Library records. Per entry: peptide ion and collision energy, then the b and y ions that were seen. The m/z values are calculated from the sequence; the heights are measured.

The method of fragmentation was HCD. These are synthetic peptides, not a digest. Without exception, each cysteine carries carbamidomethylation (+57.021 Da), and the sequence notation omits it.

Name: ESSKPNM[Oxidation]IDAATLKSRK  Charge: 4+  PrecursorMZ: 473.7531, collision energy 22
217.082|0.010 b2+
366.740|0.010 y6++
368.224|0.020 y10+++
390.246|0.020 y3+
402.259|0.030 y7++
417.236|0.060 y11+++
437.777|0.150 y8++
455.250|0.040 y12+++
487.601|0.330 y13+++
495.291|1.000 y9++
518.341|0.010 y4+
530.299|0.100 y14+++
551.833|0.490 y10++
559.310|0.280 y15+++
588.321|0.100 y16+++
682.372|0.010 y12++
730.898|0.030 y13++

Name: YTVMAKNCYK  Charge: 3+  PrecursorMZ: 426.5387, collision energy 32
147.113|0.790 y1+
265.118|0.180 b2+
310.176|0.180 y2+
356.676|0.130 y5++
392.195|0.250 y6++
457.715|0.740 y7++
470.207|0.300 y3+
507.249|0.260 y8++
557.773|0.130 y9++
584.250|0.640 y4+
712.345|0.470 y5+
783.382|1.000 y6+
914.422|0.830 y7+

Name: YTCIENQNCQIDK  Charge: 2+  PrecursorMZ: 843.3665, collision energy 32
147.113|0.150 y1+
262.140|0.470 y2+
265.118|0.180 b2+
375.224|0.220 y3+
425.149|0.380 b3+
503.282|0.130 y4+
510.232|0.070 y8++
538.233|0.050 b4+
663.313|0.280 y5+
667.276|0.050 b5+
711.311|0.030 y11++
761.835|0.020 y12++
777.356|0.430 y6+
781.319|0.020 b6+
905.415|0.240 y7+
909.377|0.020 b7+
1019.457|0.630 y8+
1148.500|1.000 y9+
1261.584|0.380 y10+
1421.615|0.210 y11+
1522.662|0.020 y12+

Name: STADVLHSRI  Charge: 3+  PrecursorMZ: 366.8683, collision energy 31
189.087|0.110 b2+
256.651|0.390 y4++
288.203|0.030 y2+
313.193|0.200 y5++
362.727|0.090 y6++
375.235|0.400 y3+
420.240|0.120 y7++
455.759|0.120 y8++
506.283|0.010 y9++
512.294|1.000 y4+
625.378|0.490 y5+
724.446|0.130 y6+
839.473|0.120 y7+

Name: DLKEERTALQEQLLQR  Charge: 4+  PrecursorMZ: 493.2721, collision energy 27
175.119|0.120 y1+
208.634|0.090 y3++
229.118|0.070 b2+
265.176|0.060 y4++
303.178|0.420 y2+
329.206|0.020 y5++
395.547|0.060 b10+++
416.262|1.000 y3+
438.561|0.100 b11+++
472.246|0.200 b8++
481.248|0.030 b12+++
486.256|0.020 b4+
518.942|0.020 b13+++
528.788|0.620 b9++
581.323|0.040 y14+++
592.817|0.530 b10++
721.368|0.330 b12++
777.910|0.050 b13++
786.447|0.070 y6+
943.484|0.010 b8+
1056.568|0.020 b9+

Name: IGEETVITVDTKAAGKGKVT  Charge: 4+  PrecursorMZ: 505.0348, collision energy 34
120.066|0.130 y1+
171.113|0.190 b2+
197.127|0.060 y6+++
219.134|0.080 y2+
300.155|0.120 b3+
320.866|0.020 y10+++
347.229|0.030 y3+
359.208|0.020 y11+++
366.224|0.020 y8++
392.231|0.050 y12+++
404.250|0.100 y4+
425.914|0.050 y13+++
430.272|0.080 y9++
463.608|0.040 y14+++
480.795|0.320 y10++
532.345|0.030 y5+
538.309|0.500 y11++
587.843|0.420 y12++
589.367|0.160 y6+
616.342|0.050 y18+++
629.314|0.200 b6+
638.367|1.000 y13++
660.404|0.170 y7+
694.909|0.550 y14++
731.441|0.300 y8+
744.443|0.120 y15++
794.967|0.110 y16++
960.584|0.070 y10+
1075.611|0.130 y11+
1174.679|0.030 y12+
1275.727|0.030 y13+

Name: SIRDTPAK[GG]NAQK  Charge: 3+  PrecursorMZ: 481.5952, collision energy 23
147.113|0.760 y1+
201.123|0.090 b2+
275.171|0.240 y2+
287.153|0.120 b5++
335.680|0.360 b6++
346.208|0.210 y3+
351.698|0.350 y5++
371.198|0.390 b7++
435.743|0.690 y7++
460.251|0.760 y4+
472.251|0.590 b4+
486.267|0.580 y8++
492.267|0.600 b8++
549.289|0.100 b9++
573.299|1.000 b5+
584.807|0.330 b10++
621.831|0.360 y10++
648.836|0.600 b11++
702.389|0.570 y5+
741.389|0.460 b7+
773.426|0.260 y6+
870.479|0.120 y7+

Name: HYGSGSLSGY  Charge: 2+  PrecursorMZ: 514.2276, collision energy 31
182.081|1.000 y1+
239.103|0.580 y2+
301.130|0.170 b2+
326.135|0.130 y3+
358.151|0.020 b3+
395.180|0.030 b8++
445.183|0.020 b4+
502.204|0.050 b5+
589.237|0.250 b6+
702.321|0.190 b7+
789.353|0.160 b8+
846.374|0.130 b9+